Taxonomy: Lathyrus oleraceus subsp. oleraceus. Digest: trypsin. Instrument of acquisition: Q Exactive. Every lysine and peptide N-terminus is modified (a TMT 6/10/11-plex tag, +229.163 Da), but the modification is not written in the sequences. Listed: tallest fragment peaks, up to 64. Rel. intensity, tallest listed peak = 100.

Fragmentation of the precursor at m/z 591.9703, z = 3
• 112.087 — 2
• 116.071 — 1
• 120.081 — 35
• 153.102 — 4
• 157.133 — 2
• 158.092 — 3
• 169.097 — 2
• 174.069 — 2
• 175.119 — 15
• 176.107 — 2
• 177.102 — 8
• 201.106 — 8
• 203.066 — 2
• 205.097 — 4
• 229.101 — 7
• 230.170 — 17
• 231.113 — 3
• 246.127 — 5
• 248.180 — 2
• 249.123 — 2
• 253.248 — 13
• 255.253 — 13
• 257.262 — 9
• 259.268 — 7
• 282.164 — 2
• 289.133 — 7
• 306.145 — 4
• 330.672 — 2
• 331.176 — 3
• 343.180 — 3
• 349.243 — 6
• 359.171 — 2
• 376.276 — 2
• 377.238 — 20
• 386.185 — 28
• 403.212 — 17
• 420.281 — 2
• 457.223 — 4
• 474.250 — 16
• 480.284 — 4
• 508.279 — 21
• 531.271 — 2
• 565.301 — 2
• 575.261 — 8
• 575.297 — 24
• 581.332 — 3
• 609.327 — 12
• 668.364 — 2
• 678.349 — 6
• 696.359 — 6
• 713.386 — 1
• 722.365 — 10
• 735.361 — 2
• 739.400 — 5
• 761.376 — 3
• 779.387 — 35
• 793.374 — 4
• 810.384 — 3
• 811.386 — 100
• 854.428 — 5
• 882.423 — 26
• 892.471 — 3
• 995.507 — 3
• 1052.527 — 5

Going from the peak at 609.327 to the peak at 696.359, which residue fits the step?
The gap comes to 87.032. The residue that fits is serine (S), residue mass 87.032.

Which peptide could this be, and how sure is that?
FMTSDALGFTAPMR
Chance of being right: 99%

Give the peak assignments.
{"immonium R-NH3": 112.087, "immonium F": 120.081, "y1-NH3": 158.092, "int(AP)": 169.097, "y1": 175.119, "int(GF-CO)": 177.102, "int(PM-CO)": 201.106, "int(SD)": 203.066, "int(GF)": 205.097, "int(PM)": 229.101, "intact tag": 230.170, "int(FT-H2O)": 231.113, "int(FT)": 249.123, "y2-NH3": 289.133, "int(GFT)": 306.145, "a1": 349.243, "b1": 377.238, "y3-NH3": 386.185, "y3": 403.212, "y4-NH3": 457.223, "y4": 474.250, "a2": 480.284, "b2": 508.279, "y5": 575.297, "a3": 581.332, "b3": 609.327, "a4": 668.364, "b4-H2O": 678.349, "b4": 696.359, "y6": 722.365, "y7-H2O": 761.376, "y7": 779.387, "b5-H2O": 793.374, "b5": 811.386, "a6": 854.428, "b6": 882.423, "y8": 892.471, "b7": 995.507, "b8": 1052.527}

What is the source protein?
argininosuccinate lyase (KIW84_051596, A0A9D5AG87, Pisum sativum), residues 284 to 297; it is shared, with other genes numbering 8.

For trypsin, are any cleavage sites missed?
It has none.

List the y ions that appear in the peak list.
y1, y3, y4, y5, y6, y7 and y8.